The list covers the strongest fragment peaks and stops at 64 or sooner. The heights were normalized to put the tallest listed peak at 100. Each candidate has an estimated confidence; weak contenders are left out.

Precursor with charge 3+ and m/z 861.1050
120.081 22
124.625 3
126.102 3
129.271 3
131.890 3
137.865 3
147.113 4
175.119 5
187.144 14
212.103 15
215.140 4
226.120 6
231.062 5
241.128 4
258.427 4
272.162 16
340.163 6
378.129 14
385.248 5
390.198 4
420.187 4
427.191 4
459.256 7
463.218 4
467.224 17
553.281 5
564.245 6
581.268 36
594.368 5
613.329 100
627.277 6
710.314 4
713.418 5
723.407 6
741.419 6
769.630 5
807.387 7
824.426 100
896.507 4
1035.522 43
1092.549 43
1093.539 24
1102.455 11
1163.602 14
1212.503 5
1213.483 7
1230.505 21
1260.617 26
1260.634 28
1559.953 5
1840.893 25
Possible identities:
- TLGLQVEPGPSGANPAGPNPNPGPSGAK (prob. 90%)
Modified residues: none
Chemical formula: C111H177N33O38
Theoretical neutral mass: 2580.2932 Da
Precursor error: -0.0 ppm
Intensity explained: 65%
Backbone bonds with an ion: 12 of 27
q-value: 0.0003
Source protein: Uncharacterized protein LOC113508914 isoform X1 (LOC113508914, A0A7E5X3W4)
Protein positions: 503-530
Order not shown by the fragments: T1-L2, Q5-E7, P8-N14, P18-N19, P20-N21, P22-G23, P24-A27
Peaks accounted for: y1 = 147.113 | y5 = 459.256 | y7 = 613.329 | y9 = 824.426 | y11 = 1035.522 | y12 = 1092.549 | y13 = 1163.602 | y14 = 1260.634 | y21 = 1840.893 | b2 = 215.140 | b3 = 272.162 | b4 = 385.248 | b7 = 741.419 | y9-NH3 = 807.387 | b6-H2O = 594.368 | b7-H2O = 723.407 | a2 = 187.144 | a7 = 713.418 | internal NP = 212.103 | internal PAG = 226.120 | internal GANP = 340.163 | internal PGPSGA = 467.224

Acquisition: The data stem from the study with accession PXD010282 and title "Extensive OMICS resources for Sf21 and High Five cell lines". The study's record names Spodoptera frugiperda and Trichoplusia ni. Conditions of this sample: strain: High Five; material: cells; extract: tryptic peptides, high pH reversed-phase prefractionated; method: MaxQuant Andromeda peak list, HCD FTMS. Cleaved with trypsin. Fragment m/z values are singly charged equivalents where a charge could be assigned, and as recorded otherwise.